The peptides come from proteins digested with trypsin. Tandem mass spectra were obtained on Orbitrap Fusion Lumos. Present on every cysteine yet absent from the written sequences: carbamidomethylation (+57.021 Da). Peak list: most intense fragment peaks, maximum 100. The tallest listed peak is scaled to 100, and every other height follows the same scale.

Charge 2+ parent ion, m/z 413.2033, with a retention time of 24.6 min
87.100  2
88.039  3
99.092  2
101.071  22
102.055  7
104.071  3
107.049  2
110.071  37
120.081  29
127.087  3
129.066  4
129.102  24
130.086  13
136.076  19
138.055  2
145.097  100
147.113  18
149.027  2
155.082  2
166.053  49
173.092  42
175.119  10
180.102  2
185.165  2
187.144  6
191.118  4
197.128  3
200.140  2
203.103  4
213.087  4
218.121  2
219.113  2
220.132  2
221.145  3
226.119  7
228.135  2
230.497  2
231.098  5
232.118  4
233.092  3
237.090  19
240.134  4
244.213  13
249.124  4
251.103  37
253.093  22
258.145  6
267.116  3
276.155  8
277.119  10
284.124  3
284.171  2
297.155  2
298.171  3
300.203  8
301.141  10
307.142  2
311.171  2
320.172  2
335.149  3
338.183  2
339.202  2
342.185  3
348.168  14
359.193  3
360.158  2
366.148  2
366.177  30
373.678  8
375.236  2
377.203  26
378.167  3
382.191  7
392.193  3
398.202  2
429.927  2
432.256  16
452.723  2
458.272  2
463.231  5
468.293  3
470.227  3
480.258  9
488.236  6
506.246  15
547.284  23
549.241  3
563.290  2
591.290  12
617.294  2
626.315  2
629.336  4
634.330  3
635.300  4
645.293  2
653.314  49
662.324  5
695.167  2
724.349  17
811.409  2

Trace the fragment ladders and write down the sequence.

Precursor m/z 413.2033, charge 2+, neutral mass 824.392 Da.

For the y series, read from the C-terminus and start from water plus a proton (19.018):
y1 147.113: +128.095 = K
y2 276.155: +129.042 = E
y3 377.203: +101.048 = T
y4 506.246: +129.043 = E
y5 653.314: +147.068 = F
y6 724.349: +71.035 = A
How far from the last y ion to MH+? 101.05 = T

The assignment is TAFETEK, and calculation gives its mass as 824.392 Da.

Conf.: confident
Peaks accounted for: 147.113 [y_1+ +K], 276.155 [y_2+ +E], 377.203 [y_3+ +T], 506.246 [y_4+ +E], 653.314 [y_5+ +F], 724.349 [y_6+ +A], 173.092 [b_2+ +TA], 129.102 [y_1-H2O+], 130.086 [y_1-NH3+], 258.145 [y_2-H2O+], 359.193 [y_3-H2O+], 488.236 [y_4-H2O+], 635.300 [y_5-H2O+], 155.082 [b_2-H2O+], 145.097 [a_2+], 360.158 [int. FET-H2O], 378.167 [int. FET], 102.055 [imm E], 120.081 [imm F]